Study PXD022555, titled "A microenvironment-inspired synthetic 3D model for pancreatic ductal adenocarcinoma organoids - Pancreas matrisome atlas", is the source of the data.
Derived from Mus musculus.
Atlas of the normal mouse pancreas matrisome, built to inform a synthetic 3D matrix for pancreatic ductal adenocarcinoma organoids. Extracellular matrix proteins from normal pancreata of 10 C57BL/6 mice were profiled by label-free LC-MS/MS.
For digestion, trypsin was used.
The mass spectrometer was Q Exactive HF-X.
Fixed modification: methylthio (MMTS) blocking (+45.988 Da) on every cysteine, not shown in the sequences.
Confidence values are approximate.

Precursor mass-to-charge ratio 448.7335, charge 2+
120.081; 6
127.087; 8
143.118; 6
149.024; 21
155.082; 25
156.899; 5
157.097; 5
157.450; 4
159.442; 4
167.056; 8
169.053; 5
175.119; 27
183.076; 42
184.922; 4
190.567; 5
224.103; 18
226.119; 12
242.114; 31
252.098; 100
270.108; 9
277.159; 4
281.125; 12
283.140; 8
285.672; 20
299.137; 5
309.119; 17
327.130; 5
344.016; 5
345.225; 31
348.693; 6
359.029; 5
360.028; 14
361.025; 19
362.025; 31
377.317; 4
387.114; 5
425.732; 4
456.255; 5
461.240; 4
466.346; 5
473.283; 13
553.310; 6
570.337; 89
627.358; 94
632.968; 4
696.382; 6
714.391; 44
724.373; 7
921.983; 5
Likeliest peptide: [+27.9949]-GPSGPQGIR
Confidence in the match: very likely, 90%
Competing matches: none
Intensity explained: 73%
Bond coverage: 6 of 8
Neutral mass: 895.452 Da
Order not fixed by the main ion series: G1-P2, G7-I8
Fragment ions: 175.12 [y1 +R]; 345.23 [y3 +GI]; 473.28 [y4 +Q]; 570.34 [y5 +P]; 285.67 [y5(2+)]; 627.36 [y6 +G]; 714.39 [y7 +S]; 183.08 [b2 +[+27.9949]-GP]; 270.11 [b3 +S]; 327.13 [b4 +G]; 456.26 [y4-17]; 553.31 [y5-17]; 277.16 [y5-17(2+)]; 696.38 [y7-18]; 348.69 [y7-18(2+)]; 252.10 [b3-18]; 309.12 [b4-18]; 155.08 [a2]; 242.11 [a3]; 299.14 [a4]; 226.12 [int. PQ]; 283.14 [int. GPQ]